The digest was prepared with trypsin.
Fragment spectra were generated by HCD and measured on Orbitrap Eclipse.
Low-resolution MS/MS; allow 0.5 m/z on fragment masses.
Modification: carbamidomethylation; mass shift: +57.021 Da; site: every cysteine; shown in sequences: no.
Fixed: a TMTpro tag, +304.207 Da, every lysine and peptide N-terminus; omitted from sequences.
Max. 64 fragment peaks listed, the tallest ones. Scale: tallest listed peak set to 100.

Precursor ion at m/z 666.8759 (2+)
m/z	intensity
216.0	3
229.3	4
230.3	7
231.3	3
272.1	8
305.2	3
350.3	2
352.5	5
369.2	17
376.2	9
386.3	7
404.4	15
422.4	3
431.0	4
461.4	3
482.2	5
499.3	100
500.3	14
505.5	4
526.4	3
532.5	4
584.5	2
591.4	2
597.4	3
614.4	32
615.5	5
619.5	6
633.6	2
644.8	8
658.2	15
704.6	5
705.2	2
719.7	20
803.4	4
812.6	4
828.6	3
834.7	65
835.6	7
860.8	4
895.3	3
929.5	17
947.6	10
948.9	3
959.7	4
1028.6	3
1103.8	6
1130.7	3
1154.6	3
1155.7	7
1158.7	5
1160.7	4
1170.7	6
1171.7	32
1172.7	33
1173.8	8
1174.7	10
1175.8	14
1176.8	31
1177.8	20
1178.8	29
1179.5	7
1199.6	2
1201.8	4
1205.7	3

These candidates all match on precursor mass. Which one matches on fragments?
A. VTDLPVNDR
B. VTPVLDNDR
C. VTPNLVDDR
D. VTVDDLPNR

Answer D: VTVDDLPNR. How many b and y ions match? 5 for A, 5 for B, 5 for C and 11 for D.

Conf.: 0.99
Fragment matches: 386.3 is y3 | 404.4 is b1 | 499.3 is y4 | 500.3 is y4 isotope | 505.5 is b2 | 597.4 is y5-NH3 | 614.4 is y5 | 615.5 is y5 isotope | 658.2 is precursor-H2O²⁺ | 719.7 is b4 | 828.6 is y7 | 834.7 is b5 | 835.6 is b5 isotope | 929.5 is y8 | 947.6 is b6 | 1130.7 is a8 | 1158.7 is b8